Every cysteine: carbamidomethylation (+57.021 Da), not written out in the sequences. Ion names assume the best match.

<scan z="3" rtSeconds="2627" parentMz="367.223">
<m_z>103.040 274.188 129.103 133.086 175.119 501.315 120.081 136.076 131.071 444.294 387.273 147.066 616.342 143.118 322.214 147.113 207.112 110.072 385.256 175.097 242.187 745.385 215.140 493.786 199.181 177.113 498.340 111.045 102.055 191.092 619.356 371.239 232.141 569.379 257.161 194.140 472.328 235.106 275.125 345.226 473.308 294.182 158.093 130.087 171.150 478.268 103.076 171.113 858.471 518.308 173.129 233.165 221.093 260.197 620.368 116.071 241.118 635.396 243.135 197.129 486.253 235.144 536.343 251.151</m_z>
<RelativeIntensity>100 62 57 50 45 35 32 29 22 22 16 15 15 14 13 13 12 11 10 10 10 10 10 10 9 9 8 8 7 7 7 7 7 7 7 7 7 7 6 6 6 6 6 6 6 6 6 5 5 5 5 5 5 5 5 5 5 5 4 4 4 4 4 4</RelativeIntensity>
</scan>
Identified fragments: 175.119 y1, 274.188 y2, 387.273 y3, 194.140 y3^2+, 444.294 y4, 501.315 y5, 616.342 y6, 745.385 y7, 858.471 y8, 493.786 y9^2+, 242.187 b2, 158.093 y1-17, 257.161 y2-17, 486.253 int(KLEN(+0.98)), 102.055 imm. E
Top hit: LKLEN(+0.98)GGLVR (confidence 99%)
Chemical formula: C48H86N14O15 | Cleavages seen: 9 of 9 | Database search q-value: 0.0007 | Protein's organism: Homo sapiens | Measured neutral mass: 1098.647 Da | Order not shown by the fragments: none

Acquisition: The sample analysed here came from Homo sapiens. Sample conditions: strain: SK-MEL-103; material: cells; treatment: bait: empty vector (FLAG-S); extract: tandem affinity purification (anti-FLAG then S-protein). The peptides come from proteins digested with trypsin. Fragment spectra were generated by HCD and measured on Q Exactive.